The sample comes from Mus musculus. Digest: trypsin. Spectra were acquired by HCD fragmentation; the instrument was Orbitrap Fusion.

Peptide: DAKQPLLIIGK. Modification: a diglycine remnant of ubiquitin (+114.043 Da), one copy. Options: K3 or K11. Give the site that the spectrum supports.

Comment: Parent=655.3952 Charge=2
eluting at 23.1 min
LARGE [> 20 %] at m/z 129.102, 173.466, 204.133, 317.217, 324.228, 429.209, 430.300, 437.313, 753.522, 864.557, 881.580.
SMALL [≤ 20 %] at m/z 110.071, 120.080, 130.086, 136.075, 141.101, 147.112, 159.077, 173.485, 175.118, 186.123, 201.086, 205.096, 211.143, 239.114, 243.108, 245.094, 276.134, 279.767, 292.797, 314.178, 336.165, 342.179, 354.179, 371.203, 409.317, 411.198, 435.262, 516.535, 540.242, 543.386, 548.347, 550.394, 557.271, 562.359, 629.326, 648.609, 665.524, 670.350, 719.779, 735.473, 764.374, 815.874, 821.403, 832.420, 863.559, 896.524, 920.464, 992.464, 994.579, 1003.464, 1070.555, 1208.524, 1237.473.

When tested against y2 at 204.133, b3 at 429.209 and y7 at 753.522, the placement at K3 holds and the placement at K11 does not. The answer is K3, corresponding to DAK[GG]QPLLIIGK.

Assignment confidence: confident, 99%
Peaks accounted for:
- 753.522: y7
- 429.209: b3
- 204.133: y2
- 317.217: y3
- 864.557: y8-NH3
- 437.313: int(PLLI)
- 324.228: int(PLL)
- 430.300: y4
- 129.102: y1-H2O
- 881.580: y8
- 147.112: y1
- 371.203: int(K[GG]Q)
- 411.198: b3-H2O
- 211.143: int(PL)
- 540.242: b4-NH3
- 543.386: y5
- 557.271: b4
- 186.123: y2-H2O
- 550.394: int(PLLII)
- 562.359: y9^2
- 130.086: y1-NH3
- 159.077: a2